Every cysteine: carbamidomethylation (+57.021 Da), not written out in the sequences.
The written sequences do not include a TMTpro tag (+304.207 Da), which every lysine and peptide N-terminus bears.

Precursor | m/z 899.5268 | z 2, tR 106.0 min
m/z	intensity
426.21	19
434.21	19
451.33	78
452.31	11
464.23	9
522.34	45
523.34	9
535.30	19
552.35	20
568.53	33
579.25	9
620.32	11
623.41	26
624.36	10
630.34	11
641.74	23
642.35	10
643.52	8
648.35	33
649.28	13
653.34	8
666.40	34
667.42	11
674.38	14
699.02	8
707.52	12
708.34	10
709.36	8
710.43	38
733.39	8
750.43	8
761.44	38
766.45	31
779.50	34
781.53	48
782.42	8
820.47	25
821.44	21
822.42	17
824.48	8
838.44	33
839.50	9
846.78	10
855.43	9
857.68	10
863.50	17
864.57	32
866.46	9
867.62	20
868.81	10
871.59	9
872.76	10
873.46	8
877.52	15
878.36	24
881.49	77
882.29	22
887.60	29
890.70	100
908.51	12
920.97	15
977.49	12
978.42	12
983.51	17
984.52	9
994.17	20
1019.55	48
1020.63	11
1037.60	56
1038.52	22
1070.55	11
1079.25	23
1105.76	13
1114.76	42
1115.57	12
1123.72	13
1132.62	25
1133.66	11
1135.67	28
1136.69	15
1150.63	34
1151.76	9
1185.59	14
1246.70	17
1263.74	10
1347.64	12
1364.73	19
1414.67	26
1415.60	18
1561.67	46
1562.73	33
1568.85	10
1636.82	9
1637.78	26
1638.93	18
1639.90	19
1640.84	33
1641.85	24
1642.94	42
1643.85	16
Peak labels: 451.33 is y1 +K, 552.35 is y2 +T, 666.40 is y3 +N, 779.50 is y4 +L, 908.51 is y5 +E, 1037.60 is y6 +E, 1150.63 is y7 +I, 1263.74 is y8 +I, 1364.73 is y9 +T, 434.21 is b1 +E, 535.30 is b2 +T, 648.35 is b3 +I, 761.44 is b4 +I, 1019.55 is b6 +EE, 1132.62 is b7 +L, 1246.70 is b8 +N, 1347.64 is b9 +T, 630.34 is b3-H2O, 873.46 is b5-NH3, 620.32 is a3, 733.39 is a4, 890.70 is precursor-H2O²⁺, 452.31 is y1 13C, 649.28 is b3 13C, 667.42 is y3 13C, 1020.63 is b6 13C, 1038.52 is y6 13C, 1151.76 is y7 13C
Potential peptides: {"ETIIEELNTK": "99%"}
Formula: C67[13C]14H138N14[15N]4O26
Monoisotopic mass: 1797.0381 Da
Mass error: +0.5 ppm
Source protein: A-kinase anchor protein 9 (AKAP9, Q99996)
Location: 328-337
Protein's organism: Homo sapiens
Precursor neutral mass: 1797.039 Da

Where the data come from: The sample was prepared from Homo sapiens. Sample details: strain: HEK293; material: streptavidin pulldown of cell lysate; extract: biotinylated proteins (BASU proximity labelling, streptavidin enrichment); mixed conditions: ZIKV sfRNA-BoxB or control RNA motif, Zika virus or mock infection. The enzyme used for digestion was trypsin. Recorded with CID fragmentation (instrument: Q Exactive HF). Fragment m/z values are accurate only to about 0.5.